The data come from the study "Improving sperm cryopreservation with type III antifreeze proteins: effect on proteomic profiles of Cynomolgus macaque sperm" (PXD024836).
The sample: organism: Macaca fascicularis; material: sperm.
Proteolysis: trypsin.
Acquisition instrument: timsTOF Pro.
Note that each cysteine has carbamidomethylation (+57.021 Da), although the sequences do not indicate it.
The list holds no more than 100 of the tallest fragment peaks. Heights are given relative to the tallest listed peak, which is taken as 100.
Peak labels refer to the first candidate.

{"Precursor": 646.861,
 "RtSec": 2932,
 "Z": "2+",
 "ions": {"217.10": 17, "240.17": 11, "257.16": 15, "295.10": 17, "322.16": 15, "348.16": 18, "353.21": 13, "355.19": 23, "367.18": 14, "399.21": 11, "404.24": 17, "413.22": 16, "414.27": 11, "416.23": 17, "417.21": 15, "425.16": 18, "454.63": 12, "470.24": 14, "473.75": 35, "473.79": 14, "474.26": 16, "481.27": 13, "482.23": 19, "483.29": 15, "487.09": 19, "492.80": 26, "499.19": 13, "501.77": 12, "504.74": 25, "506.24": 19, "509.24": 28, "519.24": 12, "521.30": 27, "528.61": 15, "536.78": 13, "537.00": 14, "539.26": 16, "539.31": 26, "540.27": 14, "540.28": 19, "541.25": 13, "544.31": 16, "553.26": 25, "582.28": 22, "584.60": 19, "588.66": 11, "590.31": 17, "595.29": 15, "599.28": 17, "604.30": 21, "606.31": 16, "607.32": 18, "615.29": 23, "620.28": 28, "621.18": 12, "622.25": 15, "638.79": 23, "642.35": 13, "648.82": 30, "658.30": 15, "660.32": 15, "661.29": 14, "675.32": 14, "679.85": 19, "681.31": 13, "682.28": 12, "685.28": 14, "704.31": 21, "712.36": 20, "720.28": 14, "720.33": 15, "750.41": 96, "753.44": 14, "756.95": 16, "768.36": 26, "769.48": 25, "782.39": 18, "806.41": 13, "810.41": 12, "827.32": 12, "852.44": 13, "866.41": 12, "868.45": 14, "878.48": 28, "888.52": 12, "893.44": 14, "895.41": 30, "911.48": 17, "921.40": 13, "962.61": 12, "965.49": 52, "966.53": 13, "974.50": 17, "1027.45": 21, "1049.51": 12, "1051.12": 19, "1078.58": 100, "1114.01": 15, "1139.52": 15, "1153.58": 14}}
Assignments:
* 540.28 = y4+
* 750.41 = y6+ +PL
* 878.48 = y7+ +Q
* 965.49 = y8+ +S
* 1078.58 = y9+ +L
* 753.44 = b7+
* 474.26 = y8-H2O++
Interpretation: TILSQPLMYVK (high)
PTMs: none | Monoisotopic mass: 1291.7210 Da | Bond coverage: 5 of 10 | Precursor neutral mass: 1291.707 Da